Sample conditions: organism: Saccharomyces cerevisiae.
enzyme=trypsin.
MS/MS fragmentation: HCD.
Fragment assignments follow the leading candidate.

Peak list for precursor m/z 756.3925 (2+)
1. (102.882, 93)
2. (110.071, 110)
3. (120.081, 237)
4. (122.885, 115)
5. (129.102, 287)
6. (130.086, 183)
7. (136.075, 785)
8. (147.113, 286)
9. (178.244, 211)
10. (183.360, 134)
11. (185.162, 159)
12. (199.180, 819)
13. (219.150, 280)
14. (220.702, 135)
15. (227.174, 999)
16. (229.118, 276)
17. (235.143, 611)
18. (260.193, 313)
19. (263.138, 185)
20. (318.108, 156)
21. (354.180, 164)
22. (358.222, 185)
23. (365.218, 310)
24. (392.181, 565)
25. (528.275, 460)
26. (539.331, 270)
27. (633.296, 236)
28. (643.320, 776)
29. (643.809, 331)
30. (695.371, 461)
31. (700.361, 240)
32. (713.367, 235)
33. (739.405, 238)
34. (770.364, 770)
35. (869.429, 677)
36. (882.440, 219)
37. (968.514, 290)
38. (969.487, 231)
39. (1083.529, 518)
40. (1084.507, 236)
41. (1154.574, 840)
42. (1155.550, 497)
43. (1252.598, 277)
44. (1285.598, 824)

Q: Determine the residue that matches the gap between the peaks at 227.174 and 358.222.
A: It works out to 131.048, which fits methionine (M) (residue mass 131.040).

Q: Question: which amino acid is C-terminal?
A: Lysine, i.e. K.

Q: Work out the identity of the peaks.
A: imm(H) = 110.071 | y(1)-H2O = 129.102 | y(1)-NH3 = 130.086 | y(1) = 147.113 | a(2) = 199.180 | b(2) = 227.174 | y(2) = 260.193 | b(3) = 358.222 | y(11)²⁺ = 643.320 | y(6) = 770.364 | y(7) = 869.429 | y(8) = 968.514 | y(9) = 1083.529 | y(10) = 1154.574 | b(11) = 1252.598 | y(11) = 1285.598

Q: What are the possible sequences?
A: {"LLMADVVHDEELK": 0.99}

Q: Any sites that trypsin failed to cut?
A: The peptide contains none.

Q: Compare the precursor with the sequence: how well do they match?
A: With a calculated m/z of 756.3923, the error comes to +0.2 ppm.

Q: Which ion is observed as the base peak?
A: m/z: 227.174 | Ion: b(2) | Description: the first 2 residues (LL), charge 1+